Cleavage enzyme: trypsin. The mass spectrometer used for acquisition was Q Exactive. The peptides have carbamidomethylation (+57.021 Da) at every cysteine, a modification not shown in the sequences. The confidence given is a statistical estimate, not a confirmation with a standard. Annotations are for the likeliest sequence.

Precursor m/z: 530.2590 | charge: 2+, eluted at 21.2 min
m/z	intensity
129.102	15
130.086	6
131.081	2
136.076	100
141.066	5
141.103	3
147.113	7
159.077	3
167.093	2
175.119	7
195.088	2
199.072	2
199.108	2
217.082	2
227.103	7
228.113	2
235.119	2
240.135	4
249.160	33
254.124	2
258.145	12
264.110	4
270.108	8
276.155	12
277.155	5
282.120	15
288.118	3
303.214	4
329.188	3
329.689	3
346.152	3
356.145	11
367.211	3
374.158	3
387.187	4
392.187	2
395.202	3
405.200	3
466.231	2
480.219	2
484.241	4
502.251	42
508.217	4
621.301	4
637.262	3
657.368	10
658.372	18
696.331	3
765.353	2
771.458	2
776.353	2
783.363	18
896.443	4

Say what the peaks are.
129.102 [y1-18]; 130.086 [y1-17]; 136.076 [immonium Y]; 147.113 [y1]; 167.093 [int GH-28]; 195.088 [int GH]; 199.108 [int PE-28]; 227.103 [int PE]; 235.119 [int HP]; 249.160 [a2]; 258.145 [y2-18]; 264.110 [int SGH-18]; 276.155 [y2]; 277.155 [b2]; 282.120 [int SGH]; 356.145 [int PEE]; 387.187 [y3-18]; 392.187 [y7(2+)]; 395.202 [int LSGH]; 405.200 [y3]; 484.241 [y4-18]; 502.251 [y4]; 621.301 [y5-18]; 696.331 [y6]; 765.353 [y7-18]; 783.363 [y7]; 896.443 [y8]

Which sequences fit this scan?
YLSGHPEEK
Reliability: very high, 99%

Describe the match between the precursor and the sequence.
Computed m/z 530.2589, giving +0.2 ppm error.

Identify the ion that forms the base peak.
Ion immonium Y is the peak at m/z 136.076: the immonium ion of tyrosine.

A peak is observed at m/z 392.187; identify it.
That's y7(2+) at m/z 392.187, in other words the last 7 residues (SGHPEEK), charge 2+.